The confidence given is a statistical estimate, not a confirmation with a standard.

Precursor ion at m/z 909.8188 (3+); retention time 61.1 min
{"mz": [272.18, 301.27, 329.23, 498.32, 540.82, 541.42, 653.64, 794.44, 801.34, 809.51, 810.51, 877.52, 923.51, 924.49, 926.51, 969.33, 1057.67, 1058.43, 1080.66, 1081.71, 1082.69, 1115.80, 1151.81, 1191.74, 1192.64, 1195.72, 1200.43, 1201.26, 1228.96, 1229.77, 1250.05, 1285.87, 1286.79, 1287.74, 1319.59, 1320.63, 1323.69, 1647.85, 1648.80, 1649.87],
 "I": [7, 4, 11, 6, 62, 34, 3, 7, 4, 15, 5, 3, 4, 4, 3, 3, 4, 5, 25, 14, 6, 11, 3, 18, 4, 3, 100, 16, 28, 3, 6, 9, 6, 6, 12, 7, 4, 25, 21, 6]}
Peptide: [+229.1629]-VPSGGYSSINNVQDPQK[+229.1629]PEPR, 0.99
Mods: a TMT 6/10/11-plex tag on the N-terminus and a TMT 6/10/11-plex tag on K17 | Error: -1.7 ppm | Cleavages seen: 9 of 20 | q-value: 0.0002 | Organism: Homo sapiens | Neutral mass: 2726.435 Da | Order not fixed by the main ion series: S3-S7, S8-N10, N11-V12, P15-K17, P18-E19, P20-R21
Annotated peaks:
mz,ion
1200.43,y20 2+
540.82,y7 2+
1228.96,b19 2+
1080.66,y7
1647.85,b14
1648.80,b14 isotope
1191.74,b10
1081.71,y7 isotope
329.23,b1
1115.80,b17 2+
272.18,y2
498.32,y4
301.27,a1
1192.64,b10 isotope
1323.69,y9
1195.72,y8
877.52,b7
1151.81,y19 2+

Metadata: The sample was obtained from Homo sapiens. The sample: fraction: 2. Protease: trypsin. Measured on Orbitrap Fusion Lumos (CID). Fragment m/z values are accurate only to about 0.5.